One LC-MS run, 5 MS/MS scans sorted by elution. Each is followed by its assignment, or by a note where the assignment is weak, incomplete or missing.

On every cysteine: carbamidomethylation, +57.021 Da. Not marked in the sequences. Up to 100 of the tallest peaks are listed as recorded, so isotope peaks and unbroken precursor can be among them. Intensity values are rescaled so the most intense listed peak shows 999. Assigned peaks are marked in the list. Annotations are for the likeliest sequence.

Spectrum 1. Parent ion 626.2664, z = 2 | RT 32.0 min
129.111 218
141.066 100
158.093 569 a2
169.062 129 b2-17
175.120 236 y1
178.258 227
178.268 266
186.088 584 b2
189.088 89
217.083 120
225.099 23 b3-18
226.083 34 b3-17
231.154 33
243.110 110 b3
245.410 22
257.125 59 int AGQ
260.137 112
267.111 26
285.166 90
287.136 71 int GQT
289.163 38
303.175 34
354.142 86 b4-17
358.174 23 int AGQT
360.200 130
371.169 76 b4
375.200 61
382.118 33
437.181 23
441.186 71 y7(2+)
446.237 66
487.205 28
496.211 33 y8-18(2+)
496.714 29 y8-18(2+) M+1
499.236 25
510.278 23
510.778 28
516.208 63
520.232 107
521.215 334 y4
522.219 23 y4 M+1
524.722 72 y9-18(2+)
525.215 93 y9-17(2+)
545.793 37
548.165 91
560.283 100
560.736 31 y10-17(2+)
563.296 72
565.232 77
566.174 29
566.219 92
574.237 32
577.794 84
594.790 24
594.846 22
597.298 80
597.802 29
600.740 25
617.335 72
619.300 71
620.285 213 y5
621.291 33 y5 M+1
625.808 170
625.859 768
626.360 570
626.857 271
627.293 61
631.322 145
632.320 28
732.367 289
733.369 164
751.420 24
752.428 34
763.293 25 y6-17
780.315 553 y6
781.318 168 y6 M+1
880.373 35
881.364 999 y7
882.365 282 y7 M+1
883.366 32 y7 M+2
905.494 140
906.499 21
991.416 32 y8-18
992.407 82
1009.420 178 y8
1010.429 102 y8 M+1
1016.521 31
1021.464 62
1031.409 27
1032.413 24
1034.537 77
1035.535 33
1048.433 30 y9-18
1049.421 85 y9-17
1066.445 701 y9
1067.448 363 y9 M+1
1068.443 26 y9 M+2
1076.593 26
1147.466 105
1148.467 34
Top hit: NAGQTCVCAN[+0.9840]R 30%

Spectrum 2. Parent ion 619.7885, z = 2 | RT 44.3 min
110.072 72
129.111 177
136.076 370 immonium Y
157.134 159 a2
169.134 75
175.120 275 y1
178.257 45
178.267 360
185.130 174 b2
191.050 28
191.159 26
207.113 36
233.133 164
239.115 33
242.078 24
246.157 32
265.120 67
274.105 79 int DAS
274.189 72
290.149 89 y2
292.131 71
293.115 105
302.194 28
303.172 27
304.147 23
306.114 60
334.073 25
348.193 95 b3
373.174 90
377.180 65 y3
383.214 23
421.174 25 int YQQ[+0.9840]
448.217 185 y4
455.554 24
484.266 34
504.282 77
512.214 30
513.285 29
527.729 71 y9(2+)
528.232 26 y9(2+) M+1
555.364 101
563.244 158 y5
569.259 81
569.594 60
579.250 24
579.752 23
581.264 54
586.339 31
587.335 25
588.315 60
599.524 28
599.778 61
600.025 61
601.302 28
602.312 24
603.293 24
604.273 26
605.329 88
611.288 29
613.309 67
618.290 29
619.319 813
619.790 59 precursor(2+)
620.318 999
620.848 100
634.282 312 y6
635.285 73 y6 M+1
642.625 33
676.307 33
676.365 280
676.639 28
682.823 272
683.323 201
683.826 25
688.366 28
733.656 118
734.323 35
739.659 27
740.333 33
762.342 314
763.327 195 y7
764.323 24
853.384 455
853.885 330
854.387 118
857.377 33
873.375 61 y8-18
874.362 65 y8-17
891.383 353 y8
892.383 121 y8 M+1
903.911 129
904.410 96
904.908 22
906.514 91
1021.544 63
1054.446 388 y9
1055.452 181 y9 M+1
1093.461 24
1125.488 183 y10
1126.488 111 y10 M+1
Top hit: IAYQQ[+0.9840]ADASDR 75%; or IAYQ[+0.9840]QADASDR 25%

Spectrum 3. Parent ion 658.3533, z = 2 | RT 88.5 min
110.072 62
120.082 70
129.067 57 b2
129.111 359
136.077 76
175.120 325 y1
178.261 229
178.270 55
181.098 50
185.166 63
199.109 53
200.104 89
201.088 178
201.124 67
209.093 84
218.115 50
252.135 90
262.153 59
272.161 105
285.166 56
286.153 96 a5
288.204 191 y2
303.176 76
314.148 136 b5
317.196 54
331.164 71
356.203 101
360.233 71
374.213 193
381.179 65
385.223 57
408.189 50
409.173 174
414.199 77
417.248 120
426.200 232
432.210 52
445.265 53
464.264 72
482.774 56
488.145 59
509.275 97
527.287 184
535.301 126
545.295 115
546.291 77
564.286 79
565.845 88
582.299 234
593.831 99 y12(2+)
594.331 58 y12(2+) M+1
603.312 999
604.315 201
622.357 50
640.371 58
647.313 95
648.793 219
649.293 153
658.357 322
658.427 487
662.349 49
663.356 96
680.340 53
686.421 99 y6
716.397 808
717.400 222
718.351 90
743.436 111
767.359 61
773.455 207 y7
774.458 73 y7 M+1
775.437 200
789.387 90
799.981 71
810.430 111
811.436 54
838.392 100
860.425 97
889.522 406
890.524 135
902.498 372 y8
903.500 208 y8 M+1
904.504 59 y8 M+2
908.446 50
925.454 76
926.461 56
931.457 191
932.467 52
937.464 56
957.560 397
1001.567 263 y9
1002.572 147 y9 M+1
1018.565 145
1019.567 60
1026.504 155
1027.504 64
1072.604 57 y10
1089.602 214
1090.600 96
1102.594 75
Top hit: GAGGAVESGELVIR selected as M+1 90%
Calculated monoisotopic mass: 1313.6939 Da
Matched intensity: 18%

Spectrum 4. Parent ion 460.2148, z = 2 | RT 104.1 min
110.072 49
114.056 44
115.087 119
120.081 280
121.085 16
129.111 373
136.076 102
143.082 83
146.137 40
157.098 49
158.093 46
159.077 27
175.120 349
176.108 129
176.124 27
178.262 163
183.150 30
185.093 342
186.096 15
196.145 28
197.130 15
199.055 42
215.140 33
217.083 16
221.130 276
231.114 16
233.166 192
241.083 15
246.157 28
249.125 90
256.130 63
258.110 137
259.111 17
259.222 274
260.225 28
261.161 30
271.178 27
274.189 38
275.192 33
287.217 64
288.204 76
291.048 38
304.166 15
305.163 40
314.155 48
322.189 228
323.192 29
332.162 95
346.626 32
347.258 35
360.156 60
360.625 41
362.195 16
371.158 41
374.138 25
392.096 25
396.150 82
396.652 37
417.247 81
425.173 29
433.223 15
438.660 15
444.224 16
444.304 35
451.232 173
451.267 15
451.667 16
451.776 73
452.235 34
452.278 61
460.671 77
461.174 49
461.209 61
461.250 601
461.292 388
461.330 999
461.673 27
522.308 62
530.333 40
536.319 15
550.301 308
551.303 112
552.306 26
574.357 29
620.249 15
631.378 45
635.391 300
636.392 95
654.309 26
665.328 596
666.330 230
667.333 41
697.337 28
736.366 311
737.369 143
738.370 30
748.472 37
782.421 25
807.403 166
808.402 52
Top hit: unassigned

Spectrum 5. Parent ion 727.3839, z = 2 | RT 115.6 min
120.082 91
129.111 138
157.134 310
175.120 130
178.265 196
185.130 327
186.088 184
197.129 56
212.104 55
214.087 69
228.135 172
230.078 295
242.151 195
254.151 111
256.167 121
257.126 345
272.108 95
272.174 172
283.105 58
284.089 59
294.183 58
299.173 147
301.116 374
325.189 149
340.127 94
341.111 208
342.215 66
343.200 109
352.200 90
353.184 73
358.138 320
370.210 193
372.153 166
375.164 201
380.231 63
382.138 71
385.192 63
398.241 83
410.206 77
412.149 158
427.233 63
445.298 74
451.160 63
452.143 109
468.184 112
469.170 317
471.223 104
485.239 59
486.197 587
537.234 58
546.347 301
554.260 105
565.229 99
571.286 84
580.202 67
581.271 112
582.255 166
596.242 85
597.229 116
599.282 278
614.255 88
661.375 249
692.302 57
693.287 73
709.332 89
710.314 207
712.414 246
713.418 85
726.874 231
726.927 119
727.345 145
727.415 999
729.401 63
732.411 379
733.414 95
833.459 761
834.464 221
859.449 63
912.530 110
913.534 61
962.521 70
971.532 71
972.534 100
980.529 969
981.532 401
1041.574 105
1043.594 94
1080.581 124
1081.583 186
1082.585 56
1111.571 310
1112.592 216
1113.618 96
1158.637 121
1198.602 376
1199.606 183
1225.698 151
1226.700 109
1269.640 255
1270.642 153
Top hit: unassigned

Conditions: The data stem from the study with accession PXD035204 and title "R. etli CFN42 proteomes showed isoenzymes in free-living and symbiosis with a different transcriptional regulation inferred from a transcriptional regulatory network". The sample under study is from Rhizobium etli CFN 42. The proteins had been digested by trypsin. Fragmentation by HCD; spectra measured on LTQ.